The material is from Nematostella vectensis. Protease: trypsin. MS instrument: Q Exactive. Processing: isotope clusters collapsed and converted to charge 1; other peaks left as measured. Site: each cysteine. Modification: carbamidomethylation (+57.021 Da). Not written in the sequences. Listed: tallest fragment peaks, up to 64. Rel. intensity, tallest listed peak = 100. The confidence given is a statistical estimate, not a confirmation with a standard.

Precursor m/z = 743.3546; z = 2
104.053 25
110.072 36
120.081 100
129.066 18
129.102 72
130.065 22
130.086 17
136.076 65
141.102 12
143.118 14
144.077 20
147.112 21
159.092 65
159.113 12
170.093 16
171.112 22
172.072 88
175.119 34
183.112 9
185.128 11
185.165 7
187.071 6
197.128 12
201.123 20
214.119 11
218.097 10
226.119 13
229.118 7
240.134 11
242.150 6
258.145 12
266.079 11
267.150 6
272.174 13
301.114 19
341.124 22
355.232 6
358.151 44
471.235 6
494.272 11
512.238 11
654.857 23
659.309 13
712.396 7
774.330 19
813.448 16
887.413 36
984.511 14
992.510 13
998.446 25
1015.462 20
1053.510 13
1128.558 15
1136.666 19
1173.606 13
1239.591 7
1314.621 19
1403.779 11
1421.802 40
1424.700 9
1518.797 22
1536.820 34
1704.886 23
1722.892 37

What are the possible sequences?
(+43.01)-QWLQLDFDSYK
Assignment confidence: 90%

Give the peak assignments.
  120.081 imm F
  129.102 y1-H2O+
  130.086 y1-NH3+
  136.076 imm Y
  144.077 a1+
  147.112 y1+
  159.092 imm W
  172.072 b1+
  201.123 int. LD-CO
  229.118 int. LD
  242.150 int. LQ
  341.124 b2-NH3+
  355.232 int. LQL
  358.151 b2+
  471.235 b3+
  512.238 y4+
  659.309 y5+
  774.330 y6+
  887.413 y7+
  998.446 y8-NH3+
  1015.462 y8+
  1128.558 y9+

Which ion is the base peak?
m/z 120.081, ion imm F, the immonium ion of phenylalanine.

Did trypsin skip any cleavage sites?
Missed cleavages: none.

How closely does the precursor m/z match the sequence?
The m/z should be 743.3541 in theory, so the error is +0.7 ppm.